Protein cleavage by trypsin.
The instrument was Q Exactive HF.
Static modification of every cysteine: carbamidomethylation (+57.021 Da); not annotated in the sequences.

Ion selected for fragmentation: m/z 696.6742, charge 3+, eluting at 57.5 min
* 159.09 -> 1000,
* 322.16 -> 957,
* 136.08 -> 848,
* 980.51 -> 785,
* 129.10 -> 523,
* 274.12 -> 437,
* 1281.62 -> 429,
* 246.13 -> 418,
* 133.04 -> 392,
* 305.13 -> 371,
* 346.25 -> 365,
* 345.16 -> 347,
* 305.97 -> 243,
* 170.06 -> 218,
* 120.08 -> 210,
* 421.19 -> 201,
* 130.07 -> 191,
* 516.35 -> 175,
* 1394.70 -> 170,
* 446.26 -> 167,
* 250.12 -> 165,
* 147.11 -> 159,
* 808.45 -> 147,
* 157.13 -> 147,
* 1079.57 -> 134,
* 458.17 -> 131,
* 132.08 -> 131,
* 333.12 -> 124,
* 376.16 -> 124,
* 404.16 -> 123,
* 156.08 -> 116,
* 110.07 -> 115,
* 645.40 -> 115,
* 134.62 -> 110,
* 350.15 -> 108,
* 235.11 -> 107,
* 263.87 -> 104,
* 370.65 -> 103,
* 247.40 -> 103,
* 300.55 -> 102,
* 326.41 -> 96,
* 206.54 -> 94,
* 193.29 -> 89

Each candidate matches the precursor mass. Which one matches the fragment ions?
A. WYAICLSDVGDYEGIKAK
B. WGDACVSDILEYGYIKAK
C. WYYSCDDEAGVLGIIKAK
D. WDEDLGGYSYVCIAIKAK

The peptide is WYAICLSDVGDYEGIKAK (A).

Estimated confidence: very high
Peak annotations: 147.11 = y1, 346.25 = y3, 516.35 = y5, 645.40 = y6, 808.45 = y7, 980.51 = y9, 1079.57 = y10, 1281.62 = y12, 1394.70 = y13, 350.15 = b2, 421.19 = b3, 129.10 = y1-H2O, 322.16 = a2, 235.11 = YA internal, 246.13 = IC-CO internal, 274.12 = IC internal, 345.16 = AIC internal, 133.04 = imm(C(cam)), 136.08 = imm(Y), 159.09 = imm(W)